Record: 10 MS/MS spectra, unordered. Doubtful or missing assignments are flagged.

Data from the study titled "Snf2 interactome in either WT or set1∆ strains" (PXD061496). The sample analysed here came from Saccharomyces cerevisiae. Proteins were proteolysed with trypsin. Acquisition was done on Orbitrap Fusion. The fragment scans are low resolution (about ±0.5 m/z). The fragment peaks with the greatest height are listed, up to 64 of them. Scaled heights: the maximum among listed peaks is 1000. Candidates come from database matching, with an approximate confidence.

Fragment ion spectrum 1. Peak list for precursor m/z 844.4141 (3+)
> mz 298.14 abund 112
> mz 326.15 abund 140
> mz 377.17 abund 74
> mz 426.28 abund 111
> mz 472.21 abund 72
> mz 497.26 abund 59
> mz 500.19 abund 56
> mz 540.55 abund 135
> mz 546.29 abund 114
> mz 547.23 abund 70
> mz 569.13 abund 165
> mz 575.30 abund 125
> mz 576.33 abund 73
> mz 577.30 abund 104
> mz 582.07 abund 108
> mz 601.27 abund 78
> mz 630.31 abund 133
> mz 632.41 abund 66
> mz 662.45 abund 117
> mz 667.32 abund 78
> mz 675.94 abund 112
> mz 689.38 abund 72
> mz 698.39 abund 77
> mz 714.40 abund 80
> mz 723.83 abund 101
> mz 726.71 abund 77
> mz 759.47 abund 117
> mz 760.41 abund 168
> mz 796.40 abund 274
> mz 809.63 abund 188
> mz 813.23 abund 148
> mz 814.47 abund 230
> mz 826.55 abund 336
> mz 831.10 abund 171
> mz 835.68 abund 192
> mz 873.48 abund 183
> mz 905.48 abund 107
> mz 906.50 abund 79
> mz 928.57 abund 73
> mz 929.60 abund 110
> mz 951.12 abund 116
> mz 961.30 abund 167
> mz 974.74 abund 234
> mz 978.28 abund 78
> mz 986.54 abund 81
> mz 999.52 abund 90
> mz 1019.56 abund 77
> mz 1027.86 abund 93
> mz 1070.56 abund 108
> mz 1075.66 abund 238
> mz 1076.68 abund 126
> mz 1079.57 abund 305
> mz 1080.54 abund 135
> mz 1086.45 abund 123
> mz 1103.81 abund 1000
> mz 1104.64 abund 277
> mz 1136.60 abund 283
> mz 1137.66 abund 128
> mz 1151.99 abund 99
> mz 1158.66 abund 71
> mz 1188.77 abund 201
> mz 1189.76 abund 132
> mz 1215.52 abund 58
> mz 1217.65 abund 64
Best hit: [+27.9949]-TPVPSTLM[+15.9949]PGGVDVGPSVESYELR
Confidence: 0.20
Alternative assignments: T[+27.9949]PVPSTLM[+15.9949]PGGVDVGPSVESYELR, probability 0.05; something unlisted, probability 0.75
The site of the modification is ambiguous.
Peak identities for the first candidate: {"a3": 298.14, "b3": 326.15, "y9^2": 540.55, "y5": 667.32, "y12^2": 675.94, "b14-18^2": 689.38, "b14^2": 698.39, "y6": 796.40, "y16^2": 831.10, "y18^2": 961.30, "y9": 1079.57, "y9 13C": 1080.54, "y21^2": 1103.81, "y10": 1136.60, "y10 13C": 1137.66, "y11-18": 1217.65}

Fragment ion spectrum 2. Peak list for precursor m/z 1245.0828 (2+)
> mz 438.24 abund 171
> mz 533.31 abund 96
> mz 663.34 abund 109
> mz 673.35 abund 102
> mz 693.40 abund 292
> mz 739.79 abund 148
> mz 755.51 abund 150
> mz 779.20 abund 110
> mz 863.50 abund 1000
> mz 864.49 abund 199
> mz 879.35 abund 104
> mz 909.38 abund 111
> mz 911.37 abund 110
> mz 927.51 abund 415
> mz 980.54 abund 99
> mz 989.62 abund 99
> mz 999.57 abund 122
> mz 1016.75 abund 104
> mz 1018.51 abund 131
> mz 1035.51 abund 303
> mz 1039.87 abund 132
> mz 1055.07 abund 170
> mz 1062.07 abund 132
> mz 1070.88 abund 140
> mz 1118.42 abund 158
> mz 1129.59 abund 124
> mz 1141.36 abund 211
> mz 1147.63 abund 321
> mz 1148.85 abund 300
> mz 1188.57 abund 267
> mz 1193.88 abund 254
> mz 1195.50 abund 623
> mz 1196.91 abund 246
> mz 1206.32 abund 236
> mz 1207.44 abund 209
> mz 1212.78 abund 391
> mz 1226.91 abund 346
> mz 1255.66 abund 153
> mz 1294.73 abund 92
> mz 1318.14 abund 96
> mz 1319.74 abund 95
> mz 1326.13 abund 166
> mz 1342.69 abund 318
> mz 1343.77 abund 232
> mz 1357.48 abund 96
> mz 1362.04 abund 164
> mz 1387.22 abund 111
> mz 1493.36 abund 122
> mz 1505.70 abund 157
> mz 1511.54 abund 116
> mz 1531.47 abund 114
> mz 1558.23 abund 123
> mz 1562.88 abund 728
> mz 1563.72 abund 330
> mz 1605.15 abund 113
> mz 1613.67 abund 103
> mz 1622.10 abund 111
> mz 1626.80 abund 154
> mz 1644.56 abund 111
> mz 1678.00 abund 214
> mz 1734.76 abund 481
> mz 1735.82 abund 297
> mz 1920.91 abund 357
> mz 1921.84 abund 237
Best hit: IPSASIWGN[+0.9840]GYSGYGN[+0.9840]GITNTTTR
Confidence: 0.99
Formula: C108H161N29O39
Order not shown by the fragments: P2-I6, G8-N9, G13-Y14, G15-N16, G17-I18, T19-R24
Peak identities: {"b5-18": 438.24, "y6": 693.40, "b7": 755.51, "y8": 863.50, "y8 13C": 864.49, "b9": 927.51, "y10-17": 1018.51, "y10": 1035.51, "b11-18": 1129.59, "b11": 1147.63, "y23^2": 1188.57, "y12": 1255.66, "y13": 1342.69, "y13 13C": 1343.77, "y14": 1505.70, "y15": 1562.88, "y15 13C": 1563.72, "b16": 1626.80, "y17": 1734.76, "y17 13C": 1735.82, "y18": 1920.91, "y18 13C": 1921.84}

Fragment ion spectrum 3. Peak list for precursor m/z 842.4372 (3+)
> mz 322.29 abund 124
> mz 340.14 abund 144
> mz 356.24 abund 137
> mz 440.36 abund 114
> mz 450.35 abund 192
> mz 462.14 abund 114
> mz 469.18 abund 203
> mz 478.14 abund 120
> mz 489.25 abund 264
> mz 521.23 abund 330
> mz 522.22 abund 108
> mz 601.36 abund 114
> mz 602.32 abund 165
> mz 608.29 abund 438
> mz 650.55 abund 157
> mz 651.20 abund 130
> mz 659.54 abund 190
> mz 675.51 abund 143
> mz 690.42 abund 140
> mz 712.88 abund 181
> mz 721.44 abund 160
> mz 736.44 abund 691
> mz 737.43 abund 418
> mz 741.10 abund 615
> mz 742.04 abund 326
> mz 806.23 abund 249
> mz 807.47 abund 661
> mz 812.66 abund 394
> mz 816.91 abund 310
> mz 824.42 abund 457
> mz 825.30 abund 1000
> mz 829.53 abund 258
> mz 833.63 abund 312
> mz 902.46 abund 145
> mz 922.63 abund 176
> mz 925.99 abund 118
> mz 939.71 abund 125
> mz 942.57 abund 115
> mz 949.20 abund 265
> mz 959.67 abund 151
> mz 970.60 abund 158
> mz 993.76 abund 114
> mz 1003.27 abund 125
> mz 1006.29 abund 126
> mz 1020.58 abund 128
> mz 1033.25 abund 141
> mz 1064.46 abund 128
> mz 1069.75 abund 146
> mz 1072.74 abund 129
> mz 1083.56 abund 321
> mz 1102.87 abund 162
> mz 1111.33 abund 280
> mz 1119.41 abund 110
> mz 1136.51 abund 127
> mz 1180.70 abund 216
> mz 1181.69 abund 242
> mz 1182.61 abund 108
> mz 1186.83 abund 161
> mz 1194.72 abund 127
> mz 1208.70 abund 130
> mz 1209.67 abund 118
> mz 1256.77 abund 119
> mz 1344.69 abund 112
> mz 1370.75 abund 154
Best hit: GEHISAIVPGQS[+27.9949]ISGTLELSAQFR
Confidence: 0.15
Alternative assignments: [+27.9949]-GEHISAIVPGQSISGTLELSAQFR, probability 0.15; something unlisted, probability 0.70
The site of the modification is ambiguous.
Peak identities for the first candidate: {"y2": 322.29, "y3": 450.35, "y4": 521.23, "y4 13C": 522.22, "y5": 608.29, "b13-18^2": 650.55, "b13^2": 659.54, "b7-18": 690.42, "y6": 721.44, "b8": 807.47, "b17-18^2": 829.53, "b19^2": 959.67, "b20^2": 1003.27, "y9": 1064.46, "b22^2": 1102.87, "y11": 1208.70, "y11 13C": 1209.67}

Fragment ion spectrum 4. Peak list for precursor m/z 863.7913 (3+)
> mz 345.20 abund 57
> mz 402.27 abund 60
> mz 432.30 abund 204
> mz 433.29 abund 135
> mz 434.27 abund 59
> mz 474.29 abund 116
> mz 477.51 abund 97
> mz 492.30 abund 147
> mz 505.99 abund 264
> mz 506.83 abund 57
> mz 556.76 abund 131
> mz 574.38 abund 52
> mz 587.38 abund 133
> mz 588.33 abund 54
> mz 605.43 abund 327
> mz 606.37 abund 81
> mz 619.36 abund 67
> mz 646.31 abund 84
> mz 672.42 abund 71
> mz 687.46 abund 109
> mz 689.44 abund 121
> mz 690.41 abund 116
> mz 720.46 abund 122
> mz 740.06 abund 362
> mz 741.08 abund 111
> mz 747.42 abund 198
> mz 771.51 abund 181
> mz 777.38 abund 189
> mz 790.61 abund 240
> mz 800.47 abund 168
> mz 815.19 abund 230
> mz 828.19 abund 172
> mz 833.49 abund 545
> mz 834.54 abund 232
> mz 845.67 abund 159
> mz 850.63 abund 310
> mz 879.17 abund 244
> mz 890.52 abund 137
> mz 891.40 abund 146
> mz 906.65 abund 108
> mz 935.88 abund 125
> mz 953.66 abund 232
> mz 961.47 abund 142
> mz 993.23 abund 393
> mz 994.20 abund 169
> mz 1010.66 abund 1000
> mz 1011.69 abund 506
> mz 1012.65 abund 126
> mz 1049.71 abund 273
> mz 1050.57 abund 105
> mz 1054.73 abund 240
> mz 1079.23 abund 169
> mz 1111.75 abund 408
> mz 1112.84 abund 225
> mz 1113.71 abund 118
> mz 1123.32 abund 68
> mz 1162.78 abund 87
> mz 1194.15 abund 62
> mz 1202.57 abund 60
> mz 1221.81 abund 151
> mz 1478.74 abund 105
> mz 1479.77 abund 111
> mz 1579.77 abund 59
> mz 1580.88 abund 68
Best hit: SSAFVIDIGASGC[+57.0215]NVTPIID[+57.0215]GIVVK
Confidence: 0.70
Alternative assignments: something unlisted, probability 0.30
Peak identities: {"y3": 345.20, "b5-18": 474.29, "b5": 492.30, "y9^2": 505.99, "b6-18": 587.38, "b6-18 13C": 588.33, "b6": 605.43, "b6 13C": 606.37, "y6": 687.46, "b7": 720.46, "b15^2": 740.06, "y14^2": 771.51, "b16^2": 790.61, "y7": 800.47, "y15^2": 815.19, "b8": 833.49, "b8 13C": 834.54, "y16^2": 850.63, "y17^2": 879.17, "b9": 890.52, "y18^2": 935.88, "b10": 961.47, "y19^2": 993.23, "y9": 1010.66, "y9 13C": 1011.69, "y20^2": 1049.71, "y10": 1111.75, "y10 13C": 1112.84, "b22^2": 1123.32, "b15": 1478.74, "b15 13C": 1479.77, "b16": 1579.77, "b16 13C": 1580.88}

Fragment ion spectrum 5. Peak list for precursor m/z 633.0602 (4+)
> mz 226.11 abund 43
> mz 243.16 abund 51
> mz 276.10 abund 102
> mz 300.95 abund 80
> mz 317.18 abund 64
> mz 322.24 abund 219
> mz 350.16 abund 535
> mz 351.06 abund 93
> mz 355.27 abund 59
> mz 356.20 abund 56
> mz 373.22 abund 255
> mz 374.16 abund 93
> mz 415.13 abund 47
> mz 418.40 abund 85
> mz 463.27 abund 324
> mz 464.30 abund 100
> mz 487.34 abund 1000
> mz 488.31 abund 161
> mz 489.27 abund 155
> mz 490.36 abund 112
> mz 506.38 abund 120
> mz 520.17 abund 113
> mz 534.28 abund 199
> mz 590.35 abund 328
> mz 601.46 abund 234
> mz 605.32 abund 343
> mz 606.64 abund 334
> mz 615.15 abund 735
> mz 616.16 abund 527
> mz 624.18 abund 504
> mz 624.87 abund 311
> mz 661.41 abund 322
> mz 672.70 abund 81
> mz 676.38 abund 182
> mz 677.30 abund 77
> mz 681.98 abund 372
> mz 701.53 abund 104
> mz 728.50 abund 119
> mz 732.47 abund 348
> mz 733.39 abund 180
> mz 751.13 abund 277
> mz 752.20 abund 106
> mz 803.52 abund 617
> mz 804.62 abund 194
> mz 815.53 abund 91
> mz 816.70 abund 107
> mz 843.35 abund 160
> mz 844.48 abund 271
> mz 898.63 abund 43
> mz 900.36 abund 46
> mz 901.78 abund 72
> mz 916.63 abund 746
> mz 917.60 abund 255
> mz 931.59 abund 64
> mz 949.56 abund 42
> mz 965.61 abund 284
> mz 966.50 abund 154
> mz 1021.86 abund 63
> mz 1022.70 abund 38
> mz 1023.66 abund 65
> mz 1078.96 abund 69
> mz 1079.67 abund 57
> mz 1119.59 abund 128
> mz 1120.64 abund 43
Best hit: KIC[+57.0215]NHPFVFEEVED[+57.0215]QINPTR
Confidence: 0.20
Alternative assignments: KIC[+57.0215]NHPFVFEEVE[+57.0215]DQINPTR, probability 0.15; something unlisted, probability 0.65
The site of the modification is ambiguous.
Peak identities for the first candidate: {"y2": 276.10, "y5^2": 300.95, "y3-18": 355.27, "y3": 373.22, "y4": 487.34, "y4 13C": 488.31, "b14^3": 601.46, "b16^3": 681.98, "b11^2": 701.53, "y6": 728.50, "b12^2": 751.13, "b13^2": 815.53, "y7": 900.36, "b14^2": 901.78, "b15^2": 965.61, "b16^2": 1021.86, "b17^2": 1078.96}

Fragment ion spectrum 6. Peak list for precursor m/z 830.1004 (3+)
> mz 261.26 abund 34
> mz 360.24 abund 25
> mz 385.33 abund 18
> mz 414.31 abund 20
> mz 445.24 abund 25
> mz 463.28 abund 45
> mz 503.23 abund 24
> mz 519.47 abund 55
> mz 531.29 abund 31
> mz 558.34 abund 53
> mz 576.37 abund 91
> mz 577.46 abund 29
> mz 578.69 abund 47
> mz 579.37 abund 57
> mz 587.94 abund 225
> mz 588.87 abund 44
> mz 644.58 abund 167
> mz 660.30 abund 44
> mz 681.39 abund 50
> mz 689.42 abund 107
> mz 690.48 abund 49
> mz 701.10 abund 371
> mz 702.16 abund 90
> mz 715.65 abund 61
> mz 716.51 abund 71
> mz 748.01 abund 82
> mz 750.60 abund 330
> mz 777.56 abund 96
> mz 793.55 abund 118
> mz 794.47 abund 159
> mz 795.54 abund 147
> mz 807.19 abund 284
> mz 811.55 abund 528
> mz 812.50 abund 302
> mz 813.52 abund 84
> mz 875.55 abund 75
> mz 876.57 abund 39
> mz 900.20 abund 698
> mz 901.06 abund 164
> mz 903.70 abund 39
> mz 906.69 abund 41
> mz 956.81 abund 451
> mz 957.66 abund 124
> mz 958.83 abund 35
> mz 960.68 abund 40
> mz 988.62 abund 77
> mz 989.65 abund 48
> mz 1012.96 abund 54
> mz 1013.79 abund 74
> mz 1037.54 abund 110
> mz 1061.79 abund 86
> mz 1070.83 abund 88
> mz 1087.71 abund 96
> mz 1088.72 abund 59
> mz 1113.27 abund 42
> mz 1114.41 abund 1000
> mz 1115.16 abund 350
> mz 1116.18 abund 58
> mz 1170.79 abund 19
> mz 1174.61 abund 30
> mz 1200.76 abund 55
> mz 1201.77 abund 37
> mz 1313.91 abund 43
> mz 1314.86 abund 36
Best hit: FISDLLWLVLIHPENFTC[+57.0215]NR selected as M+1
Confidence: 0.99
Formula: C116H175N29O30S
Order not shown by the fragments: F1-I2, P13-E14, N15-R20
Peak identities: {"b2": 261.26, "b4-18": 445.24, "b4": 463.28, "y8^2": 519.47, "b5-18": 558.34, "b5": 576.37, "b5 13C": 577.46, "y9^2": 587.94, "y10^2": 644.58, "b6": 689.42, "b6 13C": 690.48, "y11^2": 701.10, "y12^2": 750.60, "y6-17": 794.47, "y13^2": 807.19, "y6": 811.55, "y6 13C": 812.50, "b7": 875.55, "b7 13C": 876.57, "y14^2": 900.20, "y15^2": 956.81, "b8": 988.62, "b8 13C": 989.65, "y8": 1037.54, "y17-18^2": 1061.79, "y17^2": 1070.83, "b9": 1087.71, "b9 13C": 1088.72, "y18^2": 1114.41, "y9": 1174.61, "b10": 1200.76, "b10 13C": 1201.77, "b11": 1313.91, "b11 13C": 1314.86}

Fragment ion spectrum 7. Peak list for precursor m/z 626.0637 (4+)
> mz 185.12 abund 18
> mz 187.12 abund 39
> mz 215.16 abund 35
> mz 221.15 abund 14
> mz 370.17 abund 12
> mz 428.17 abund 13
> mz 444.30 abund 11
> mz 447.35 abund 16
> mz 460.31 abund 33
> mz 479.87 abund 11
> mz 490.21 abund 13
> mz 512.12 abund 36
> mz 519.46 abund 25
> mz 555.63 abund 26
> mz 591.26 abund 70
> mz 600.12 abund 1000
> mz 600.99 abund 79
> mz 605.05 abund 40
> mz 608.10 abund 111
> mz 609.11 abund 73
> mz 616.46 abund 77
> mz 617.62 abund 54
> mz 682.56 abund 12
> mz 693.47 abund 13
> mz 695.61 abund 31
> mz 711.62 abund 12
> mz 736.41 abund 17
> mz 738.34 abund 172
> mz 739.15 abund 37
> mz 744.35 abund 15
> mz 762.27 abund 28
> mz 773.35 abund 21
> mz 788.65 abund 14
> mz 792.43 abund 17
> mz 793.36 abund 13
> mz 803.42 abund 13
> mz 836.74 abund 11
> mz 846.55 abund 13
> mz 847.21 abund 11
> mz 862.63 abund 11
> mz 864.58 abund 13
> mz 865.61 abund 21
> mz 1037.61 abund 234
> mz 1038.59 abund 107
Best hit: no peptide assigned

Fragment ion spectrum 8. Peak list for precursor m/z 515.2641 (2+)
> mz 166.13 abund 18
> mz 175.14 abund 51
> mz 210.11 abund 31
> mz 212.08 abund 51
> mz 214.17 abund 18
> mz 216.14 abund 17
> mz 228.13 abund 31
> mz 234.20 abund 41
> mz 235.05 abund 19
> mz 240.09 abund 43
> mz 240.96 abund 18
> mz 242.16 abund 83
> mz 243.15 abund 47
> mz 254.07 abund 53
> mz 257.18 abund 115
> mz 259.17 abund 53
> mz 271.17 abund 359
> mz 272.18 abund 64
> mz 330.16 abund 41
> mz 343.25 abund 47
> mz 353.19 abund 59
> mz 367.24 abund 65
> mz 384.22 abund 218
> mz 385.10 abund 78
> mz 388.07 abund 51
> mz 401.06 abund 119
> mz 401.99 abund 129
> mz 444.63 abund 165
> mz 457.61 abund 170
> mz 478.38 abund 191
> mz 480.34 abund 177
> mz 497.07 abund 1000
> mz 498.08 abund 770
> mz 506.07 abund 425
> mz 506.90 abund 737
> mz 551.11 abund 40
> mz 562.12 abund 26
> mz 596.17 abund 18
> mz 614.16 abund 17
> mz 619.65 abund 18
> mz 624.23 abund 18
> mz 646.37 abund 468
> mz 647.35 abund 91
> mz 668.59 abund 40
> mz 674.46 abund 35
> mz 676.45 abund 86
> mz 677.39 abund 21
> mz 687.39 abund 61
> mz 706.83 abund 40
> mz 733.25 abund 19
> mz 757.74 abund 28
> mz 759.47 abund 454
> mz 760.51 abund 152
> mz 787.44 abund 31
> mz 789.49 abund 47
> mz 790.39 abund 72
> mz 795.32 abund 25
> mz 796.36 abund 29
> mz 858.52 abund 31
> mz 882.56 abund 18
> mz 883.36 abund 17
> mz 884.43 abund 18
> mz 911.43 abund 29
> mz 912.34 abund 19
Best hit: NGVIPEE[+57.0215]SK
Confidence: 0.50
Alternative assignments: NGVIPE[+57.0215]ESK, probability 0.25; something unlisted, probability 0.25
The site of the modification is ambiguous.
Peak identities for the first candidate: {"y2": 234.20, "b3-17": 254.07, "b3": 271.17, "b4-17": 367.24, "b4": 384.22, "b4 13C": 385.10, "p-18^2": 506.07, "y5": 646.37, "y5 13C": 647.35, "y6": 759.47, "y6 13C": 760.51, "b7": 796.36, "y7": 858.52}

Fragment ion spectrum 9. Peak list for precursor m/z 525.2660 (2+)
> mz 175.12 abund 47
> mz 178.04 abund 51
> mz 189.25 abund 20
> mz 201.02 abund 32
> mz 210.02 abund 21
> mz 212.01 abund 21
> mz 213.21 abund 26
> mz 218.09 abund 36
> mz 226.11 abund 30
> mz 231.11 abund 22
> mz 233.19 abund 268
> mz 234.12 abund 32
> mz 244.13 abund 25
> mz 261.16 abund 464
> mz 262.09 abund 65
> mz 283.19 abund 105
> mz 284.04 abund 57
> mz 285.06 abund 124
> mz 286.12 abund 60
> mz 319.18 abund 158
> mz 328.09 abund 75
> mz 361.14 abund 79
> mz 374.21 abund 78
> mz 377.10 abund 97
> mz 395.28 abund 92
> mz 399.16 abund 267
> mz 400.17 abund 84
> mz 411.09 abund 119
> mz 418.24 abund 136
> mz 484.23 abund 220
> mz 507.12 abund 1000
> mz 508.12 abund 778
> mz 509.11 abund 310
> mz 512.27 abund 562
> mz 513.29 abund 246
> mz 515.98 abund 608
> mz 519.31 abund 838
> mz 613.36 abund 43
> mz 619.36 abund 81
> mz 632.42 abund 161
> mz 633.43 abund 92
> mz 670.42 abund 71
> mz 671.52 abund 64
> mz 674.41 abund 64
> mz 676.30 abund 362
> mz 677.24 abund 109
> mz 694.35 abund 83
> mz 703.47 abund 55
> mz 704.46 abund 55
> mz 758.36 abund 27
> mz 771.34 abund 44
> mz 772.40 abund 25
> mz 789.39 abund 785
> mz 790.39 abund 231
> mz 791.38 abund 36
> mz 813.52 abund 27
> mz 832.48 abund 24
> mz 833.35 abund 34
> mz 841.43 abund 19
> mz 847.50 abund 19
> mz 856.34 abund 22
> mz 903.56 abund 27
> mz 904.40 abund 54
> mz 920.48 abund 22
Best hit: LFIGDQNN[+0.9840]K
Confidence: 0.98
Formula: C46H72N12O16
Order not shown by the fragments: L1-F2, D5-Q6, N7-N8
Peak identities: {"a2": 233.19, "b2": 261.16, "b3": 374.21, "y7^2": 395.28, "p-18^2": 515.98, "y5": 619.36, "b6": 674.41, "y6": 676.30, "y6 13C": 677.24, "y7": 789.39, "y7 13C": 790.39, "b8": 903.56}

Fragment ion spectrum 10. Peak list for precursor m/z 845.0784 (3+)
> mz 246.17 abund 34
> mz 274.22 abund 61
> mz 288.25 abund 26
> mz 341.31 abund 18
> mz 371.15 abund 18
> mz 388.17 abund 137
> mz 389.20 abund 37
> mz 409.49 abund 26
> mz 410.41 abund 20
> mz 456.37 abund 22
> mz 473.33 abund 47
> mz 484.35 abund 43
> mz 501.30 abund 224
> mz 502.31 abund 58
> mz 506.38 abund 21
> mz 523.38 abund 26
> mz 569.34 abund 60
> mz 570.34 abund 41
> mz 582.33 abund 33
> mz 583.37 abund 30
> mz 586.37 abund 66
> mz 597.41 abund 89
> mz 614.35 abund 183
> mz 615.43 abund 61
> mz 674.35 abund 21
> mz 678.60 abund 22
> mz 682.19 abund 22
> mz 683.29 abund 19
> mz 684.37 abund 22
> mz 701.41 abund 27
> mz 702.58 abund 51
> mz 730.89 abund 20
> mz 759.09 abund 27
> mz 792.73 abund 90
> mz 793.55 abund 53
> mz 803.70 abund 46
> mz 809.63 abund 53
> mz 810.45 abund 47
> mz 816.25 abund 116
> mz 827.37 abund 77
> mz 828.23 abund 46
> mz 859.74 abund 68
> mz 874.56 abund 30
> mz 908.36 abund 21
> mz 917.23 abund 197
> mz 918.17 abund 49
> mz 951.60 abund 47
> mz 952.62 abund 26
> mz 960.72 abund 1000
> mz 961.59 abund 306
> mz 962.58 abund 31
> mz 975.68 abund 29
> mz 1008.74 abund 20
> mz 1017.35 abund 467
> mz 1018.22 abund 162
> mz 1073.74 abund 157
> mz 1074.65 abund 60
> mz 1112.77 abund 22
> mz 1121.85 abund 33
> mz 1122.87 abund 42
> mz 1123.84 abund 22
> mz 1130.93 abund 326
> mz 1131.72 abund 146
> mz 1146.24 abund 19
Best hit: C[+57.0215]LNLISDS[+27.9949]NINNSSVAEKEEIR
Confidence: 0.50
Alternative assignments: C[+57.0215]LNLISDSNINNSS[+27.9949]VAEKEEIR, probability 0.20; C[+57.0215]LNLISDSNINNS[+27.9949]SVAEKEEIR, probability 0.20; something unlisted, probability 0.10
The site of the modification is ambiguous.
Peak identities for the first candidate: {"a2": 246.17, "b2": 274.22, "y2": 288.25, "b3": 388.17, "b3 13C": 389.20, "b4": 501.30, "b4 13C": 502.31, "a5": 586.37, "b5-17": 597.41, "b5": 614.35, "b5 13C": 615.43, "y5": 674.35, "b6-17": 684.37, "b6": 701.41, "b7": 816.25, "y7": 874.56, "y16^2": 917.23, "y17^2": 960.72, "y18^2": 1017.35, "y19^2": 1073.74, "y20^2": 1130.93}